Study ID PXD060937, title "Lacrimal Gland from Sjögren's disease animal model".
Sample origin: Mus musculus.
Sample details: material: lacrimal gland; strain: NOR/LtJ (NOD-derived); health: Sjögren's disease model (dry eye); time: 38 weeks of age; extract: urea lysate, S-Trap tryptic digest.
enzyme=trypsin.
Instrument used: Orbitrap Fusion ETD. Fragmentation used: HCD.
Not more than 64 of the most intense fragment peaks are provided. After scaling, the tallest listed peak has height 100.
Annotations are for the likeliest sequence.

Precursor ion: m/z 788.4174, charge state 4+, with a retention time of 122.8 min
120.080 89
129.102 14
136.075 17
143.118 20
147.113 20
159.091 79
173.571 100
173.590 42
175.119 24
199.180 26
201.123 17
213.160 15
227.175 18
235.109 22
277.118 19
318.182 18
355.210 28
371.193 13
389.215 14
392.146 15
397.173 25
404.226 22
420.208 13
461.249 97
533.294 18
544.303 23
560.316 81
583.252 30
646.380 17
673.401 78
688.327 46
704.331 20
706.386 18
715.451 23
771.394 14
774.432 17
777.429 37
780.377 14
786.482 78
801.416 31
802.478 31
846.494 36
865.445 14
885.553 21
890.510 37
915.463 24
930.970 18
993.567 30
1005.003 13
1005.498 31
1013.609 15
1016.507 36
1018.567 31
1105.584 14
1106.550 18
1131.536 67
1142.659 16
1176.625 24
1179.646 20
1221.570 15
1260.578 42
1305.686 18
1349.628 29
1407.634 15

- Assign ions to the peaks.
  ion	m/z
y(1) +R	175.119
y(4) +GAT	404.226
y(5) +G	461.249
y(6) +V	560.316
y(7) +L	673.401
y(8) +I	786.482
y(9) +V	885.553
y(10) +Q	1013.609
y(11) +E	1142.659
b(7)	706.386
b(8) +A	777.429
b(9) +L	890.510
b(10) +Q	1018.567
b(12) +SA	1176.625
b(13) +E	1305.686
internal QIE	371.193

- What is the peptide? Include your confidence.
  VPGPVQQALQSAEM[Oxidation]SLDQIEQVILVGGATR (0.99)

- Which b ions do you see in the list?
  b7, b8, b9, b10, b12 and b13.

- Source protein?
  Hypoxia up-regulated protein 1 (Hyou1, Q9JKR6), residues 359 to 388.

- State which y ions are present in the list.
  y1, y4, y5, y6, y7, y8, y9, y10 and y11.

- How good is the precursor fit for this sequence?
  Calculated m/z 788.4170 implies an error of +0.5 ppm.